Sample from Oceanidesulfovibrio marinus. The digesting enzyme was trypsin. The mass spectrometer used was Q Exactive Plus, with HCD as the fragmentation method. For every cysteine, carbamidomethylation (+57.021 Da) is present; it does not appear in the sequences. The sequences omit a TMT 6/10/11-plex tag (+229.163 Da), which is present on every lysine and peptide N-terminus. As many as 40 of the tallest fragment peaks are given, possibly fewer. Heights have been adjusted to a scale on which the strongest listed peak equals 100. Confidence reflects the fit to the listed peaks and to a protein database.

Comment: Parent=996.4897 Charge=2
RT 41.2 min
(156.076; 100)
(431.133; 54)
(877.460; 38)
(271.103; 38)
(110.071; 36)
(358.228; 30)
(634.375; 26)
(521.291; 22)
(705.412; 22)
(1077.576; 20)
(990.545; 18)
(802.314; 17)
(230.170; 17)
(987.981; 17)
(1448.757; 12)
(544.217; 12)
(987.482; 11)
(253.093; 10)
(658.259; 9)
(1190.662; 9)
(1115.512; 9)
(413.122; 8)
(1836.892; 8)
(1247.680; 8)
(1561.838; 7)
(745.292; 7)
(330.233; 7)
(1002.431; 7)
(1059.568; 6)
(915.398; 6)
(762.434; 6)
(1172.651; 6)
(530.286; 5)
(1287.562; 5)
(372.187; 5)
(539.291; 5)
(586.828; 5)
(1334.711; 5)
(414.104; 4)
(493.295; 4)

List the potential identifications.
QYLAGDLSLGSNICDH
Posterior probability: 0.99

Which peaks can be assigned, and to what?
110.071: imm. H, 156.076: y1, 230.170: whole tag, 253.093: y2-H2O, 271.103: y2, 330.233: a1, 358.228: b1, 372.187: int LGSN, 413.122: y3-H2O, 431.133: y3, 493.295: a2, 521.291: b2, 544.217: y4, 634.375: b3, 658.259: y5, 705.412: b4, 745.292: y6, 762.434: b5, 802.314: y7, 877.460: b6, 915.398: y8, 987.482: prec-H2O^2+, 987.981: prec-NH3^2+, 990.545: b7, 1002.431: y9, 1059.568: b8-H2O, 1077.576: b8, 1115.512: y10, 1172.651: b9-H2O, 1190.662: b9, 1247.680: b10, 1287.562: y12, 1334.711: b11, 1448.757: b12, 1561.838: b13, 1836.892: b15